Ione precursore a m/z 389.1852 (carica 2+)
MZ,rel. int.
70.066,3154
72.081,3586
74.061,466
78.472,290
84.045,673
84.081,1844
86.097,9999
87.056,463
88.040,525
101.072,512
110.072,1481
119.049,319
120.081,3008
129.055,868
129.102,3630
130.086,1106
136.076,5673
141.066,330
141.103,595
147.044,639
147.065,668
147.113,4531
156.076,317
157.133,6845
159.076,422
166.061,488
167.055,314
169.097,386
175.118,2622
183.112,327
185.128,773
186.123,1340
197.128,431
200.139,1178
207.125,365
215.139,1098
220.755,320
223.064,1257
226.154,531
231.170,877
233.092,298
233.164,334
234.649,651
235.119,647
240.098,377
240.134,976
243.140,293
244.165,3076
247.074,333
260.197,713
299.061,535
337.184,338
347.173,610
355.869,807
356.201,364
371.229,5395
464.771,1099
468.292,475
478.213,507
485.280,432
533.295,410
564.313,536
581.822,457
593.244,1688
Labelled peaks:
Imm-P 70.066
Imm-K-NH3 84.081
Imm-L/I 86.097
Imm-D 88.040
y1-H2O+ 129.102
y1-NH3+ 130.086
y1+ 147.113
a2+ 157.133
b2+ 185.128
y2-H2O+ 226.154
y2+ 244.165
y3+ 347.173
y4+ 478.213
y5+ 593.244
Likeliest peptide: AIDMCPK
Match confidence: firm
Formula: C32H56N8O10S2
Backbone bonds with an ion: 5 of 6
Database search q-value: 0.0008
Protein: DnaJ homolog subfamily C member 7 (DNAJC7, Q99615)
Location: 54-60
Species: Homo sapiens
Stretches of unproven order: A1-I2

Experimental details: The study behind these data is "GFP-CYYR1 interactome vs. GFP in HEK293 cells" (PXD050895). Derived from Homo sapiens. Sample conditions: strain: HEK293; material: cell lysate; extract: GFP-Trap affinity pull-down. Digest: trypsin. The peptide ions were fragmented by HCD; the mass spectrometer was Q Exactive HF-X.